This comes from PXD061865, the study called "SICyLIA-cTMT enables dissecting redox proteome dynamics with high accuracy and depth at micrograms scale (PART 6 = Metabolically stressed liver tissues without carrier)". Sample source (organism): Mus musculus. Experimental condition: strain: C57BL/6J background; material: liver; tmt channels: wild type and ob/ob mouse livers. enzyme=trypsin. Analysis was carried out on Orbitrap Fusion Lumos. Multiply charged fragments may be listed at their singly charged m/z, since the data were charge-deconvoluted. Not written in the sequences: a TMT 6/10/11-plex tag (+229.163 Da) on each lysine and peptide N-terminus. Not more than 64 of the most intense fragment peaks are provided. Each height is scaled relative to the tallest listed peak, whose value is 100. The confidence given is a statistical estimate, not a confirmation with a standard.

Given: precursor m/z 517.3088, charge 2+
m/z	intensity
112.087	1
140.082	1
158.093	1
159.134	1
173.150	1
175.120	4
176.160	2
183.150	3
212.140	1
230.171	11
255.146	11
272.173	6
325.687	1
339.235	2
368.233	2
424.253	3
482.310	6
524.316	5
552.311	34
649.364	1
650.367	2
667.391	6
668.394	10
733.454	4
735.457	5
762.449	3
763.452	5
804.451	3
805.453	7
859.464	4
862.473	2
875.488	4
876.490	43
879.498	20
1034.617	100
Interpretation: HGQPIPR (0.99)
Chemical formula: C43[13C]4H77N14[15N]O11; Monoisotopic mass: 1032.6032 Da; Mass error: -0.1 ppm; Intensity explained: 32%; Bonds covered: 6 of 6; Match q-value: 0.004; Protein match: Phenylalanine-4-hydroxylase (Pah, P16331); Precursor neutral mass: 1032.603 Da; Order not fixed by the main ion series: none
Fragment annotation: imm. R-NH3 (112.087), y1-NH3 (158.093), y1 (175.120), cleaved tag (230.171), y2-NH3 (255.146), y2 (272.173), y6-NH3^2 (325.687), a1 (339.235), y3-NH3 (368.233), b2 (424.253), y4 (482.310), a3 (524.316), b3 (552.311), b4 (649.364), y6-NH3 (650.367), y6 (667.391), b5 (762.449)